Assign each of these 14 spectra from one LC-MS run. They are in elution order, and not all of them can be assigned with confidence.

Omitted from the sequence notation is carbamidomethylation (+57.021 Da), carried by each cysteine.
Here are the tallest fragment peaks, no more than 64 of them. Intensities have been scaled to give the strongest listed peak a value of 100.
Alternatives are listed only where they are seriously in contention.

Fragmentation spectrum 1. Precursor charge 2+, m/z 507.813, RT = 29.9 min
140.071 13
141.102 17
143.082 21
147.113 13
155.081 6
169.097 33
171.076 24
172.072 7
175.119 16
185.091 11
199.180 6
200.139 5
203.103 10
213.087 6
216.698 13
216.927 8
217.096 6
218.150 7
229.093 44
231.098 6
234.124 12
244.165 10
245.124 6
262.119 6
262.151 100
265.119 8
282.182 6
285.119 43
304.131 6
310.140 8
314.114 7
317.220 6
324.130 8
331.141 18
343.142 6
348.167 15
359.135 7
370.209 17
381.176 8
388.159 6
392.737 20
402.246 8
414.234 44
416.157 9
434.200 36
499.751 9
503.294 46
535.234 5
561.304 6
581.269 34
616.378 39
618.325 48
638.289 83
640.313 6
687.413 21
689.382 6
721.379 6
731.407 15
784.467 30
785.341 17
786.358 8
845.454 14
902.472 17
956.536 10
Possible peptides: no peptide assigned

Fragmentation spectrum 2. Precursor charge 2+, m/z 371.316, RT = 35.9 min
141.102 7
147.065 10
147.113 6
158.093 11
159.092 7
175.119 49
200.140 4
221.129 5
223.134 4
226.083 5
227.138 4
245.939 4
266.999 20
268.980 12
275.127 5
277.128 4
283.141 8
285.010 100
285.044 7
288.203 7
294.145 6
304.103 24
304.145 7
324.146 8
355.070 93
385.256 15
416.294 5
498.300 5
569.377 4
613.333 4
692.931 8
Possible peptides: unidentified

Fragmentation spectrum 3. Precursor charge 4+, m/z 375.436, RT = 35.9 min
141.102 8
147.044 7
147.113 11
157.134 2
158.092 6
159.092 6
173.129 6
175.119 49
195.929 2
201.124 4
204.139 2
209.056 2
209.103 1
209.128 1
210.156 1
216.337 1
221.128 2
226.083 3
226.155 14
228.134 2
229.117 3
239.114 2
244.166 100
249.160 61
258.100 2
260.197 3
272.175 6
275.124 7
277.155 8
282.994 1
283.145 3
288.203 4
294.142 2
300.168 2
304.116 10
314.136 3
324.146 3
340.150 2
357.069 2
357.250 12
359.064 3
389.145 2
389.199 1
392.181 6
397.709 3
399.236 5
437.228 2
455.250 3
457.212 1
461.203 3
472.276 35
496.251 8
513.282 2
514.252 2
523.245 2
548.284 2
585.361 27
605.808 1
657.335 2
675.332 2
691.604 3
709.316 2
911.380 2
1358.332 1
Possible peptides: unassigned

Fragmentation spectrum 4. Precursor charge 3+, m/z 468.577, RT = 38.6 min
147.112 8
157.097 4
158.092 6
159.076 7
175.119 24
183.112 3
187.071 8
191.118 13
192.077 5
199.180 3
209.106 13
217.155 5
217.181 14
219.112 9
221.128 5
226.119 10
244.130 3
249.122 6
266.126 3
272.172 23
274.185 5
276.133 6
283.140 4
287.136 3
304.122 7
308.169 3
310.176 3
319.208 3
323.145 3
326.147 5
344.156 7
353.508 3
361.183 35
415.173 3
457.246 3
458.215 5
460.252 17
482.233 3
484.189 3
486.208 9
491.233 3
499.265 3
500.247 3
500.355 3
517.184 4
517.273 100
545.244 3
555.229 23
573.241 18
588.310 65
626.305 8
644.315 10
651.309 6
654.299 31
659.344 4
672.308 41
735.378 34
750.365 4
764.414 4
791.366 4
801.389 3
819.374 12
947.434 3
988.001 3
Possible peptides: unknown

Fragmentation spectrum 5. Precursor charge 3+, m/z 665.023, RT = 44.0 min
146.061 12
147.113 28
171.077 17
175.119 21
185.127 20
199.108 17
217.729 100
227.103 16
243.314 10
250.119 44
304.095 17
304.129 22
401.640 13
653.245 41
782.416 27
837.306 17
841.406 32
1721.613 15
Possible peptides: no confident match

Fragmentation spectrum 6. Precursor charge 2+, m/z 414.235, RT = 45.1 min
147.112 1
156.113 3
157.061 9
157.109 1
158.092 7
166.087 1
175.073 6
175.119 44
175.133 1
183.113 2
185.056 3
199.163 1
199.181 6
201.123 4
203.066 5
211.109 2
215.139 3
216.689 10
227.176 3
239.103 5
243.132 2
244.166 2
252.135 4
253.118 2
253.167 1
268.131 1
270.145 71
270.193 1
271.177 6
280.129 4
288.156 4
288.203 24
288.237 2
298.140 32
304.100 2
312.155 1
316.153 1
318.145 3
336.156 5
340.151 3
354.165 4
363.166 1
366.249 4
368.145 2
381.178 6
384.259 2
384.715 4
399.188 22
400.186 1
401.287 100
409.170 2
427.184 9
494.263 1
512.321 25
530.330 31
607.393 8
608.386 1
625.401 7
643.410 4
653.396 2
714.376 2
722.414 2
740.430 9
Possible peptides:
- [-17.0265]-QISDLIR | 20%
- [-17.0265]-QLSDLLR | 20%
- anything else | 60%
Peak assignments (first sequence):
mz,ion
157.109,y1-H2O
158.092,y1-NH3
175.119,y1
270.193,y2-H2O
271.177,y2-NH3
288.203,y2
298.140,int. ISD-H2O
312.155,b3
316.153,int. ISD
384.259,y3-NH3
399.188,a4
401.287,y3
409.170,b4-H2O
427.184,b4

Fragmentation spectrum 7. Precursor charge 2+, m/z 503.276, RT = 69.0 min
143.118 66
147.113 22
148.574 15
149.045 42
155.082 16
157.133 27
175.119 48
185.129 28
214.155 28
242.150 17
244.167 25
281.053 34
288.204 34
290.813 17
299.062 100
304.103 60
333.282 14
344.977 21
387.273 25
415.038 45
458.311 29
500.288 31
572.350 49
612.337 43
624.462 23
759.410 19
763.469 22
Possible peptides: unassigned

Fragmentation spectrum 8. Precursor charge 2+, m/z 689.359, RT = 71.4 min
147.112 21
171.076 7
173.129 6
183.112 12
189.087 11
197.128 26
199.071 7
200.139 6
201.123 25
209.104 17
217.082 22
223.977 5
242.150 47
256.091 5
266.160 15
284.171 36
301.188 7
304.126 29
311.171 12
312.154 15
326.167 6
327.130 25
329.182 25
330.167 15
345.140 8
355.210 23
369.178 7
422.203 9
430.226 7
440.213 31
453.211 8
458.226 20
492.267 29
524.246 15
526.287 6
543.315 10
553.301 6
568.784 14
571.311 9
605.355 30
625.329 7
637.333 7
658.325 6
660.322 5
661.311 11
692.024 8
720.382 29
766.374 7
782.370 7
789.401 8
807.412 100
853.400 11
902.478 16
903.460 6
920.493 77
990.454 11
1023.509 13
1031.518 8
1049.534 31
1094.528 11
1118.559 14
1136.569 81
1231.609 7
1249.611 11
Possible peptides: unassigned

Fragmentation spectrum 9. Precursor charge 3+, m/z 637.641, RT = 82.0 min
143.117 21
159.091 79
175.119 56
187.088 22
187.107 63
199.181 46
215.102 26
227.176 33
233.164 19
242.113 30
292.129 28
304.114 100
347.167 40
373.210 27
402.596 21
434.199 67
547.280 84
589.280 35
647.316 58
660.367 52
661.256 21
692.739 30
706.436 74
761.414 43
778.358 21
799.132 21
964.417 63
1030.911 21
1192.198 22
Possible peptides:
- REFVDMEGWTLLSGDR | 99%
Peak assignments:
mz,ion
159.091,immonium W
175.119,y1
187.107,int. VD-CO
199.181,int. LL-CO
215.102,int. VD
227.176,int. LL
347.167,y3
434.199,y4
547.280,y5
647.316,b5
660.367,y6
761.414,y7
778.358,b6
964.417,b8

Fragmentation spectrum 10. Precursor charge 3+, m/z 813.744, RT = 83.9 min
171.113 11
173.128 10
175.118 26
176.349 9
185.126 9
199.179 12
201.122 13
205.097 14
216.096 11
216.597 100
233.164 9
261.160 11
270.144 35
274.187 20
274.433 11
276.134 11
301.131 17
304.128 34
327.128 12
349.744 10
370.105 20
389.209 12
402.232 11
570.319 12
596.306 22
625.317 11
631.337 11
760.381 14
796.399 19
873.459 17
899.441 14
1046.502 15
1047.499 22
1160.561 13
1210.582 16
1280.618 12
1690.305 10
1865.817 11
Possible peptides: unknown

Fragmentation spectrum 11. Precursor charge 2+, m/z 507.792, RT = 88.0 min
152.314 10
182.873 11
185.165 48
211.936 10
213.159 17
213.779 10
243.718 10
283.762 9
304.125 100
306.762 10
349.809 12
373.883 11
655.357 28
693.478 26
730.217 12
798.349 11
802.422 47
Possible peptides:
- VLFGFLYR | 70%
- anything else | 30%
Peak assignments:
mz,ion
185.165,a2
213.159,b2
655.357,y5
802.422,y6

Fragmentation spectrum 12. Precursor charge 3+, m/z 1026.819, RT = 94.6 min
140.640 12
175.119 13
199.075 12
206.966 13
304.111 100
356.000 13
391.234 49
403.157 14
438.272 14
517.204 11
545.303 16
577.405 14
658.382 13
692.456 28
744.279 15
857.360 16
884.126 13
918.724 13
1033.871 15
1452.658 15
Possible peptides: not identified

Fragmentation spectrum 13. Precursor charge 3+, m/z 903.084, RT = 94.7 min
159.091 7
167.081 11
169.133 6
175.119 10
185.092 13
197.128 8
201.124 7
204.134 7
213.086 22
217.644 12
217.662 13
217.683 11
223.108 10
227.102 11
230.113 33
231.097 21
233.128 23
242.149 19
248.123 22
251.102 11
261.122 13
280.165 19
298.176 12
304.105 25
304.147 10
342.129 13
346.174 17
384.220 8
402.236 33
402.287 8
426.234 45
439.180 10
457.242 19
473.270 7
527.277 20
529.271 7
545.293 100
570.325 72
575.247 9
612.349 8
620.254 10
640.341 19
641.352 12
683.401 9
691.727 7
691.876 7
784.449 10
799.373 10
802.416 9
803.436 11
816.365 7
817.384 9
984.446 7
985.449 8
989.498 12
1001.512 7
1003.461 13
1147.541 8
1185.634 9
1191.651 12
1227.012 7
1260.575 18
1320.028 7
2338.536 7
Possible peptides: unidentified

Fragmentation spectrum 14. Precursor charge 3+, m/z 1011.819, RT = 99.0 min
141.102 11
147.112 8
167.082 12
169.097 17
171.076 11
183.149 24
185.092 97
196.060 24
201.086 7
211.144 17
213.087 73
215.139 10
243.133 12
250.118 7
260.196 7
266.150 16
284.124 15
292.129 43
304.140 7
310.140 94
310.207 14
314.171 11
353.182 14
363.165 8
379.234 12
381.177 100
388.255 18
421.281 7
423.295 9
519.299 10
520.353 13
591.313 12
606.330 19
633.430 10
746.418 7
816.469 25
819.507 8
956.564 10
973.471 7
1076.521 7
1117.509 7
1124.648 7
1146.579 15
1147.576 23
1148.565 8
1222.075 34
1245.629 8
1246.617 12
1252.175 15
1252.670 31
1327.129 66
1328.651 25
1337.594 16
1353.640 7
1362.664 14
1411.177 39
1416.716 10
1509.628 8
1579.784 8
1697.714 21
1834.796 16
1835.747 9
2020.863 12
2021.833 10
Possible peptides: unassigned

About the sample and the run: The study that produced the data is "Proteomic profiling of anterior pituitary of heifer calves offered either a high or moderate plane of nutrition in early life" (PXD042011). Taxon: Bos taurus. Experimental condition: material: anterior pituitary; time: 21 weeks of age. Proteolytic enzyme: trypsin. The mass spectrometer used was Q Exactive HF, with HCD as the fragmentation method.